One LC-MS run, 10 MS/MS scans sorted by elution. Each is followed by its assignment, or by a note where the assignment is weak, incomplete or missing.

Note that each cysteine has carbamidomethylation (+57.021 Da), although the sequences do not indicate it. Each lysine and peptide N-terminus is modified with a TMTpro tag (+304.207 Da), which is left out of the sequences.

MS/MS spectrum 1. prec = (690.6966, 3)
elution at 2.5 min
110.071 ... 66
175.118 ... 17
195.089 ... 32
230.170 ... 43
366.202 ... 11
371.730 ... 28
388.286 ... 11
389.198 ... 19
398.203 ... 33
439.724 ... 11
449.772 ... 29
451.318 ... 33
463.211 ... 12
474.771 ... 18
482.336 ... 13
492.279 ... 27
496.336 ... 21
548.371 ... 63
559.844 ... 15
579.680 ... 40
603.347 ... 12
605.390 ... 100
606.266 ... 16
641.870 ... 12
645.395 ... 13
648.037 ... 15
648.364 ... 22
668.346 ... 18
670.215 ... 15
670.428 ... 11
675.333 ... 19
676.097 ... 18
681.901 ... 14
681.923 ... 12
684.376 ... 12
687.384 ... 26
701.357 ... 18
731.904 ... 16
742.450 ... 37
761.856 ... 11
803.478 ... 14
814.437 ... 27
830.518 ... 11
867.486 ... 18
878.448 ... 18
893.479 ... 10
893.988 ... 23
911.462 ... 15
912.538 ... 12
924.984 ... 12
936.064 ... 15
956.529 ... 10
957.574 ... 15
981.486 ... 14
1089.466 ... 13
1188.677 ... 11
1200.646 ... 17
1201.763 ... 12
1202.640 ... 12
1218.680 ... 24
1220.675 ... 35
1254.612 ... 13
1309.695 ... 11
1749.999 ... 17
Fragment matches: 451.318 -> y1 +K; 548.371 -> y2 +P; 605.390 -> y3 +G; 742.450 -> y4 +H; 371.730 -> y4²⁺; 449.772 -> y6²⁺ +GV; 648.364 -> b4; 761.856 -> b12²⁺; 110.071 -> Imm-H
What it could be: {"AGTNM[Oxidation]M[Oxidation]MVGVHGPK": "possible, 45%", "AGTNM[Oxidation]MM[Oxidation]VGVHGPK": "possible, 40%", "AGTNMM[Oxidation]M[Oxidation]VGVHGPK": "unlikely, 10%"}

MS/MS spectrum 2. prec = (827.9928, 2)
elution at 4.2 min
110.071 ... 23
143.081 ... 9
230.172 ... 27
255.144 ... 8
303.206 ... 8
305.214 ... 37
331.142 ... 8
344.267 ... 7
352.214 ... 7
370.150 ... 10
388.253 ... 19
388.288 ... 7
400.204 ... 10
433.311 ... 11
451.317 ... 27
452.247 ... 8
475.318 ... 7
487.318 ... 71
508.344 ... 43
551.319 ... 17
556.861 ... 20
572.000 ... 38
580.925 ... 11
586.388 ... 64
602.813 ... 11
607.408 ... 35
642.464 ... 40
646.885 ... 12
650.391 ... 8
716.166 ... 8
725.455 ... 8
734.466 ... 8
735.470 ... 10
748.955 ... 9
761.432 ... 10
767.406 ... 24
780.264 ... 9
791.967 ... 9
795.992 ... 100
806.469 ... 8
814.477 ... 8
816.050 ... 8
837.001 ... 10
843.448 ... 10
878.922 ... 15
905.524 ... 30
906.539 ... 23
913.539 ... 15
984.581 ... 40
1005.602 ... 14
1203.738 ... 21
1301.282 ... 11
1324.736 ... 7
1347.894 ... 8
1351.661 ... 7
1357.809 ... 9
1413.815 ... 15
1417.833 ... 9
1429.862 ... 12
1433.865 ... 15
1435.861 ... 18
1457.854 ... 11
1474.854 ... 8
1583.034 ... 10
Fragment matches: 451.317 -> y1 +K; 508.344 -> y2 +G; 607.408 -> y3 +V; 735.470 -> y5 +GA; 906.539 -> y7 +GN; 1005.602 -> y8 +V; 1203.738 -> y10 +VV; 452.247 -> b1 +M[Oxidation]; 551.319 -> b2 +V; 650.391 -> b3 +V; 806.469 -> b5 +VG; 433.311 -> y1-H2O; 487.318 -> b2-CH4SO; 586.388 -> b3-CH4SO; 913.539 -> b7-CH4SO; 984.581 -> b8-CH4SO; 795.992 -> p-CH4SO²⁺; 305.214 -> tag ion
What it could be: {"M[Oxidation]VVVGNGAVGK": "confident, 99%"}
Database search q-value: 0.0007

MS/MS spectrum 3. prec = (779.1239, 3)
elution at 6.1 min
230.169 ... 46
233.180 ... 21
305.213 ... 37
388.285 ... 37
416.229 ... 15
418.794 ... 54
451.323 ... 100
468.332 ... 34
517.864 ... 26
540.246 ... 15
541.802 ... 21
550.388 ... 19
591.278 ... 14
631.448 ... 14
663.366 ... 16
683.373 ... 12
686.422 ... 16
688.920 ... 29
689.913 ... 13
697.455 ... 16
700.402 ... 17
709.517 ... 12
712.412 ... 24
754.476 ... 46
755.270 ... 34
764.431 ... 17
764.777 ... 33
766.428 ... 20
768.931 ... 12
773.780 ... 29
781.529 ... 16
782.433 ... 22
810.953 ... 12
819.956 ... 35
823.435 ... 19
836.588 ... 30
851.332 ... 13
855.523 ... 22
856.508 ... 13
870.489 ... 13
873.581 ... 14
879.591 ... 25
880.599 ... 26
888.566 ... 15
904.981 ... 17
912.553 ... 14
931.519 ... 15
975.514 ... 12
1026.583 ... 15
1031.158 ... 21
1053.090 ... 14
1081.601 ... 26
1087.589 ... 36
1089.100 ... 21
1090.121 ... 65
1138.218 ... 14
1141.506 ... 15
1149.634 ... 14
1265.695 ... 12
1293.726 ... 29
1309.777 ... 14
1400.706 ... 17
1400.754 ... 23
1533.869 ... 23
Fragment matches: 451.323 -> y1 +K; 550.388 -> y2 +V; 697.455 -> y3 +F; 754.476 -> y4 +G; 855.523 -> y5 +T; 912.553 -> y6 +G; 1026.583 -> y7 +N; 1400.706 -> y10 +VCD; 836.588 -> b2 +KV; 418.794 -> b2²⁺; 468.332 -> b3²⁺ +V; 517.864 -> b4²⁺ +V; 1309.777 -> b6 +CD; 712.412 -> b7²⁺ +N; 819.956 -> b10²⁺ +GTG; 782.433 -> b9-H2O²⁺; 810.953 -> b10-H2O²⁺; 709.517 -> a1; 305.213 -> tag ion
What it could be: {"KVVVCDNGTGFVK": "confident, 99%"}
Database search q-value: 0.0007

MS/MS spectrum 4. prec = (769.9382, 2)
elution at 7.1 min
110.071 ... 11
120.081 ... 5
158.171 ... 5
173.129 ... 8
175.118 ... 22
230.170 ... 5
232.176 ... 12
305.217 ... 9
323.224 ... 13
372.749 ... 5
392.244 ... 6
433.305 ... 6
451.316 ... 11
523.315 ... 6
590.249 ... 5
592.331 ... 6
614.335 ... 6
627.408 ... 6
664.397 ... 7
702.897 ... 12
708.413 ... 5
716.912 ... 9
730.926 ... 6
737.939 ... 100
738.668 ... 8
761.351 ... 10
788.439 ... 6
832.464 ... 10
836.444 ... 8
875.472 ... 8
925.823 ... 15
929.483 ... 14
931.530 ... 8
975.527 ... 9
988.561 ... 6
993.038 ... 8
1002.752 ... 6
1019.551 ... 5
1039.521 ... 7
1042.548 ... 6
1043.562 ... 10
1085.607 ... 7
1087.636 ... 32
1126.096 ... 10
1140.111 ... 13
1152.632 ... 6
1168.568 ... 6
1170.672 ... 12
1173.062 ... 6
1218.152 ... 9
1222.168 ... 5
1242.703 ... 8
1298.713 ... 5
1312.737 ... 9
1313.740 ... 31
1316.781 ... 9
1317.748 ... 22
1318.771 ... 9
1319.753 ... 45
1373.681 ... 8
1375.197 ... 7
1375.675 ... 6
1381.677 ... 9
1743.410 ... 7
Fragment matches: 175.118 -> y1 +R; 788.439 -> y7; 875.472 -> y8 +S; 988.561 -> y9 +L; 1087.636 -> y10 +V; 664.397 -> b3 +M[Oxidation]VL; 1039.521 -> b7; 975.527 -> b7-CH4SO; 523.315 -> a2; 737.939 -> p-CH4SO²⁺
What it could be: {"M[Oxidation]VLSGCAIIVR": "probable, 90%"}
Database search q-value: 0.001

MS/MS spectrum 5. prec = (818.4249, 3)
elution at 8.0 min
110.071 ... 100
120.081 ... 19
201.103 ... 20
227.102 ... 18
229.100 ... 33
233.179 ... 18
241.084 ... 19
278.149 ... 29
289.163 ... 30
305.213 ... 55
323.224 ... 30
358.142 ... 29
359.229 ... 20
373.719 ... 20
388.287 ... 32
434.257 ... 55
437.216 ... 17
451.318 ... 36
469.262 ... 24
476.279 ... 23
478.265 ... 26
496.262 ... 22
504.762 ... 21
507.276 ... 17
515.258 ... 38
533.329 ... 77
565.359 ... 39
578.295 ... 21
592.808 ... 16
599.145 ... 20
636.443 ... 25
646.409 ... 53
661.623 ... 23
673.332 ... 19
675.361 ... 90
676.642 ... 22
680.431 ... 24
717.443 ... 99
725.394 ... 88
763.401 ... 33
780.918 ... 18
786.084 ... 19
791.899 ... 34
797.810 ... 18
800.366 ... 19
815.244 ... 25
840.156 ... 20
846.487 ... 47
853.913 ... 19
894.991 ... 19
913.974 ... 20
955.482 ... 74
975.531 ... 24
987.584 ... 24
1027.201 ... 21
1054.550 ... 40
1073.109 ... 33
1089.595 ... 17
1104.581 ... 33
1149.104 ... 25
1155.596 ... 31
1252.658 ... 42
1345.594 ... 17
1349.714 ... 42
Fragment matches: 289.163 -> y2 +NR; 515.258 -> y4 +PE; 725.394 -> y6 +PL; 955.482 -> y8 +TE; 1054.550 -> y9 +V; 1155.596 -> y10 +T; 578.295 -> y10²⁺; 1252.658 -> y11 +P; 1349.714 -> y12 +P; 675.361 -> y12²⁺; 434.257 -> b1 +E; 533.329 -> b2 +V; 646.409 -> b3 +I; 717.443 -> b4 +A; 846.487 -> b5 +E; 975.531 -> b6 +E; 1104.581 -> b7 +E; 227.102 -> int. EP; 305.213 -> tag ion
What it could be: {"EVIAEEEPPTVTEPLPENR": "confident, 99%"}
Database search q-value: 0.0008

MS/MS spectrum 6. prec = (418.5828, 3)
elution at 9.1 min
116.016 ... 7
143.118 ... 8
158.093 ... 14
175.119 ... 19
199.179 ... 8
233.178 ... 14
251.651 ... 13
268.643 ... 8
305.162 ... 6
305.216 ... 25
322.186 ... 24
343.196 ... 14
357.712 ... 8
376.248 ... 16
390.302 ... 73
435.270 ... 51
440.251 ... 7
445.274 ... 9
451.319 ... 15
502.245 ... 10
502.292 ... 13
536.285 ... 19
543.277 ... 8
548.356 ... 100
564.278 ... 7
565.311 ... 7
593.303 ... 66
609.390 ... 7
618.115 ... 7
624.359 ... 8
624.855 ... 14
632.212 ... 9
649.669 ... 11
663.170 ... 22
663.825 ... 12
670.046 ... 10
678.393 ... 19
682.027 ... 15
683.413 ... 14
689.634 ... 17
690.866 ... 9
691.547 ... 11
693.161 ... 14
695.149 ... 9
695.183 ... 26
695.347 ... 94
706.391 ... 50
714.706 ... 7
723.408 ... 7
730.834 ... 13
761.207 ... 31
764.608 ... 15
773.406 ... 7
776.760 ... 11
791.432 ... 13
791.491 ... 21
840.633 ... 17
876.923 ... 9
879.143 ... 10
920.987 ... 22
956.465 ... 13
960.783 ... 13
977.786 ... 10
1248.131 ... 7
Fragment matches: 175.119 -> y1 +R; 322.186 -> y2 +F; 435.270 -> y3 +I; 548.356 -> y4 +I; 376.248 -> b1 +A; 536.285 -> b2 +C; 593.303 -> b3 +G; 706.391 -> b4 +L; 158.093 -> y1-NH3; 305.162 -> y2-NH3; 565.311 -> a3; 678.393 -> a4; 305.216 -> tag ion
What it could be: {"ACGLIIFR": "confident, 99%"}
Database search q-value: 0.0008

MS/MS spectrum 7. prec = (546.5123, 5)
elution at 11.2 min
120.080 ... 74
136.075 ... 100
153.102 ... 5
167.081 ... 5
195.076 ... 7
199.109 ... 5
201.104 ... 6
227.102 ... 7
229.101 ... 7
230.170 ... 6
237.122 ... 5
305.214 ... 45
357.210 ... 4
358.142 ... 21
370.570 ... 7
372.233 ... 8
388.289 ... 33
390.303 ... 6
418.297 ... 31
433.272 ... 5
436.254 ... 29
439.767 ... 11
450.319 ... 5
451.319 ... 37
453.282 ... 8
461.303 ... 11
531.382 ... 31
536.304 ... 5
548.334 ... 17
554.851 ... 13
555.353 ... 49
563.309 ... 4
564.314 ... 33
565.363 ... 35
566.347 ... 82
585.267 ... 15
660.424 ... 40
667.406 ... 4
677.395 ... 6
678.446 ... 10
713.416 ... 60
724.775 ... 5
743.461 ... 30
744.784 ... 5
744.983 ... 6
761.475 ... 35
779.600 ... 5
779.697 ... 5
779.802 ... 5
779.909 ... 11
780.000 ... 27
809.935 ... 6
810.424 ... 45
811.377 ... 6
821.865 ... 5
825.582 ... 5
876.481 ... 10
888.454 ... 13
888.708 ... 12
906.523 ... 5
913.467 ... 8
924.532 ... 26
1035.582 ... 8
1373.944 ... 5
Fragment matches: 451.319 -> y1 +K; 565.363 -> y2 +N; 678.446 -> y3 +L; 1035.582 -> y6 +PEM; 810.424 -> y11²⁺; 436.254 -> b1 +M; 564.314 -> b2 +Q; 677.395 -> b3 +L; 555.353 -> b4²⁺ +K; 548.334 -> y2-NH3; 358.142 -> int. PME; 585.267 -> int. PMEIN; 305.214 -> tag ion
What it could be: {"MQLKPMEINPEMLNK": "confident, 99%"}
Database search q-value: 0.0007

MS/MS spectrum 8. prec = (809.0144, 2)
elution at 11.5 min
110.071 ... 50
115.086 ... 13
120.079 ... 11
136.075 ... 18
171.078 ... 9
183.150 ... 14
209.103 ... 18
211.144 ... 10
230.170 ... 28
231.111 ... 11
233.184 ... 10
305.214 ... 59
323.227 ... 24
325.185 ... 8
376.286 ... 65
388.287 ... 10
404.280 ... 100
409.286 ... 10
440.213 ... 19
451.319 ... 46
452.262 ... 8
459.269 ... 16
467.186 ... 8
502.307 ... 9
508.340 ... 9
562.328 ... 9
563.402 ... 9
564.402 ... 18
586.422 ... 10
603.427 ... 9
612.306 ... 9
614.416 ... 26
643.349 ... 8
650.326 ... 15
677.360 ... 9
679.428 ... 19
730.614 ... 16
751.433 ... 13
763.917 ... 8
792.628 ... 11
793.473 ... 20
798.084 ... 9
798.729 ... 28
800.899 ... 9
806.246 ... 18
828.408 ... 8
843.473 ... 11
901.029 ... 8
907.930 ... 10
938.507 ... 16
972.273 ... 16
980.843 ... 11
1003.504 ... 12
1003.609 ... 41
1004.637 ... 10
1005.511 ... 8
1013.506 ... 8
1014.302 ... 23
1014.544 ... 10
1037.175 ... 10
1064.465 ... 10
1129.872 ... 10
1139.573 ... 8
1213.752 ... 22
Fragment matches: 451.319 -> y1 +K; 564.402 -> y2 +L; 679.428 -> y3 +D; 793.473 -> y4 +N; 1003.609 -> y6 +PI; 502.307 -> y6²⁺; 1213.752 -> y8 +PL; 404.280 -> b1 +V; 614.416 -> b3 +PL; 376.286 -> a1; 586.422 -> a3; 325.185 -> int. PIN; 440.213 -> int. PIND; 305.214 -> tag ion
What it could be: {"VPLPINDLK": "confident, 98%"}
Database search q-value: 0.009

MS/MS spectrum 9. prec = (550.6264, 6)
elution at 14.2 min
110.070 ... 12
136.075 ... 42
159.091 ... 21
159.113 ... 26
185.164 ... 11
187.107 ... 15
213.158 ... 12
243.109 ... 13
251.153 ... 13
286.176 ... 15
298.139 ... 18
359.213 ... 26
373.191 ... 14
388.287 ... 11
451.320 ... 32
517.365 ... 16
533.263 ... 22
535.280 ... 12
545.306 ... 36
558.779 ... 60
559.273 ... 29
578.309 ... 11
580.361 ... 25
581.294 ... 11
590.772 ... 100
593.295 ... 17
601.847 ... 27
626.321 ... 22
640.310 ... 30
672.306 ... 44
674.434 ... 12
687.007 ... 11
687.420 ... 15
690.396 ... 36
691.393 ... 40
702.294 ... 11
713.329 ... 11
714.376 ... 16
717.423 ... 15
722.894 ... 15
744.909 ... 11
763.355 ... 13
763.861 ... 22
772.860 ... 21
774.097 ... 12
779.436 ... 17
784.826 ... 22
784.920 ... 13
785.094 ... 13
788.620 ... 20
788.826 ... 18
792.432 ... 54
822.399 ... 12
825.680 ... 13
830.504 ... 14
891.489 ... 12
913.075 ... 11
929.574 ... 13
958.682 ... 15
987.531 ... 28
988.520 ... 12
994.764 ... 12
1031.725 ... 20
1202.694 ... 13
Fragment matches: 451.320 -> y1 +K; 580.361 -> y2 +E; 717.423 -> y3 +H; 359.213 -> y3²⁺; 830.504 -> y4 +L; 929.574 -> y5 +V; 545.306 -> y6²⁺ +C; 1202.694 -> y7 +L; 601.847 -> y7²⁺; 722.894 -> y9²⁺ +NQ; 779.436 -> y10²⁺ +L; 533.263 -> b6²⁺; 590.772 -> b7²⁺ +D; 672.306 -> b8²⁺ +Y; 714.376 -> y9-NH3²⁺; 763.355 -> b10-H2O²⁺; 763.861 -> b10-NH3²⁺; 286.176 -> int. SVV; 373.191 -> int. LCV; 110.070 -> Imm-H; 136.075 -> Imm-Y
What it could be: {"RM[Oxidation]PCAEDYLSVVLNQLCVLHEK": "confident, 99%"}
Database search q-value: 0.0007

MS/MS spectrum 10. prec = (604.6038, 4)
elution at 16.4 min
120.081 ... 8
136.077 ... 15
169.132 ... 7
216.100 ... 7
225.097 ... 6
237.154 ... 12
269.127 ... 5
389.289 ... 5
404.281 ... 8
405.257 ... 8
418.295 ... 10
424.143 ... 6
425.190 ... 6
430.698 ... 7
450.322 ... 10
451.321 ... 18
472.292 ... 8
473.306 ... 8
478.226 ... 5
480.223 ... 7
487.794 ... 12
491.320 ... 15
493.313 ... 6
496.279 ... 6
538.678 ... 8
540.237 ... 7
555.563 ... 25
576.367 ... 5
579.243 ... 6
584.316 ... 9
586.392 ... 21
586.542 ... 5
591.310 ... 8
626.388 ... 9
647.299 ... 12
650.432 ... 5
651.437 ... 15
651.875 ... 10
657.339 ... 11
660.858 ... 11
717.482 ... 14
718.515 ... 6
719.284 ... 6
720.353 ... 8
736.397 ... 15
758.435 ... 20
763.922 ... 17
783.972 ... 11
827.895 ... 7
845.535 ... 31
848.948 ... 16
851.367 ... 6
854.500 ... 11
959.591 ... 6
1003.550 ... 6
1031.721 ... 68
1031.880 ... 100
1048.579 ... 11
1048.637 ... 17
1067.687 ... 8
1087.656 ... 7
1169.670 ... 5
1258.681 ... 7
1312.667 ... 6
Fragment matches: 451.321 -> y1 +K; 651.437 -> y3 +SL; 404.281 -> b1 +V; 491.320 -> b2 +S; 717.482 -> b4 +II; 845.535 -> b5 +Q; 1087.656 -> b7 +EL; 473.306 -> b2-H2O; 586.392 -> b3-H2O; 136.077 -> Imm-Y
What it could be: {"VSIIQELVTNYEASLK": "probable, 90%"}
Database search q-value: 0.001

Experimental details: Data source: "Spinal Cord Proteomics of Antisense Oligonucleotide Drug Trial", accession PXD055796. The sample was taken from Homo sapiens. Conditions of this sample: run type: fraction series; material: spinal cord tissue; extract: high-pH reversed-phase peptide fraction; fraction: 24. Digestion enzyme: trypsin. Fragmentation: HCD; instrument: Orbitrap Astral.